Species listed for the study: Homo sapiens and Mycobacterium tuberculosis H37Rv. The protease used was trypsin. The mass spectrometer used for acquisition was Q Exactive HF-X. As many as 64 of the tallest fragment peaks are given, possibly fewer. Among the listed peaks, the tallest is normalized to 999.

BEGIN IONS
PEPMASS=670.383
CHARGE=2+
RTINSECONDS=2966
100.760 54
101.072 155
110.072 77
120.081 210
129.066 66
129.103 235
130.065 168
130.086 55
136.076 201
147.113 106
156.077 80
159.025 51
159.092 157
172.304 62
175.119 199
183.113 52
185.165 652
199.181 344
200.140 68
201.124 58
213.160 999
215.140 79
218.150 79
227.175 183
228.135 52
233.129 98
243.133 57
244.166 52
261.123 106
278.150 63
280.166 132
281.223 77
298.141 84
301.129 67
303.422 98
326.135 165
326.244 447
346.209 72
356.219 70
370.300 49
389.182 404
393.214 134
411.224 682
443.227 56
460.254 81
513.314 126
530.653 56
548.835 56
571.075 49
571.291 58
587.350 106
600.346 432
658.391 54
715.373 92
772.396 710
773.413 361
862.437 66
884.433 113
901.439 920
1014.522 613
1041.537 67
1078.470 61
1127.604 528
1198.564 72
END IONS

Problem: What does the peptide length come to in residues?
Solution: It contains 13 residues.

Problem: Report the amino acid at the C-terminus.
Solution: R, arginine.

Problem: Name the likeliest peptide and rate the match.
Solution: IVLLEGDSPAGLR 0.99

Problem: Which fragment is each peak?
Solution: 101.072 (internal AG-CO), 129.066 (internal AG), 175.119 (y1), 185.165 (a2), 199.181 (internal LL-CO), 213.160 (b2), 215.140 (internal LE-CO), 227.175 (internal LL), 243.133 (internal LE), 326.244 (b3), 356.219 (internal LLE), 513.314 (y5), 600.346 (y6), 715.373 (y7), 772.396 (y8), 901.439 (y9), 1014.522 (y10), 1127.604 (y11)

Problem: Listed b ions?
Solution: b2 and b3.

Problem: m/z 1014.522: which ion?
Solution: At m/z 1014.522: y10, corresponding to the last 10 residues (LEGDSPAGLR), charge 1+.

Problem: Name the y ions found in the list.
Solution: y1, y5, y6, y7, y8, y9, y10 and y11.